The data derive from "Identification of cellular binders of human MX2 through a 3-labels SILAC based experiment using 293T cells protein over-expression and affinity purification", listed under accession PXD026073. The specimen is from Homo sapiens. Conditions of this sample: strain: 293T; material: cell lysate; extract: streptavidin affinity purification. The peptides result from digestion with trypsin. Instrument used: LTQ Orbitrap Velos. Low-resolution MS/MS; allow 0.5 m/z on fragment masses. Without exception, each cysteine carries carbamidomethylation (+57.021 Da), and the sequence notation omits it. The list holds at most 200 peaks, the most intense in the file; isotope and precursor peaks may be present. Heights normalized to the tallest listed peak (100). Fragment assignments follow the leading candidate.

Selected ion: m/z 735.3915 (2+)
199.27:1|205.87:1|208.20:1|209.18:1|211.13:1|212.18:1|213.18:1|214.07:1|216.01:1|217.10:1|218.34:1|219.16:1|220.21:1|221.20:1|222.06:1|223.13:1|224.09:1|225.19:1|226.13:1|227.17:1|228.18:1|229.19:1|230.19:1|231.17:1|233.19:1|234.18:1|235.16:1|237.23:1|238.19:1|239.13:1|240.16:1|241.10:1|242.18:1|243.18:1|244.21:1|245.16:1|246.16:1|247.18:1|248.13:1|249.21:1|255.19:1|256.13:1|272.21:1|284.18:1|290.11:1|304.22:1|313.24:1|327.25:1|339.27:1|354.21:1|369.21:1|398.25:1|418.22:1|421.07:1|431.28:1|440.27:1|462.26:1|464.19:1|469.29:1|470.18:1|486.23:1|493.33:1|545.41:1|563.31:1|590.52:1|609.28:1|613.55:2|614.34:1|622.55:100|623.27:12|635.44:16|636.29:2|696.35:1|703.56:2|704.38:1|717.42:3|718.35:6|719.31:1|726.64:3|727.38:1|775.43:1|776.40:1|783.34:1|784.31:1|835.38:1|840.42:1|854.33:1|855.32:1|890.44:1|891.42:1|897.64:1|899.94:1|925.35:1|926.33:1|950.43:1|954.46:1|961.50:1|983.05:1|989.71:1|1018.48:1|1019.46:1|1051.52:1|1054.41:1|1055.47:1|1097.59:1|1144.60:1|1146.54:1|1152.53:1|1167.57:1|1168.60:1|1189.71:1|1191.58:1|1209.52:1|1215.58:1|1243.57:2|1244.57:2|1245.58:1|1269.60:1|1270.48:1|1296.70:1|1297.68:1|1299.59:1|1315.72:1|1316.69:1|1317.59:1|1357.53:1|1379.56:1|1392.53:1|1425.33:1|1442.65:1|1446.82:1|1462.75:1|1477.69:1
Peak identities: 622.55 -> y12++ | 613.55 -> y12-H2O++ | 726.64 -> prec-H2O++
What it could be:
* IIPQGADSTM[+15.9949]LATK[+8.0142]	tentative
Neutral mass: 1468.768 Da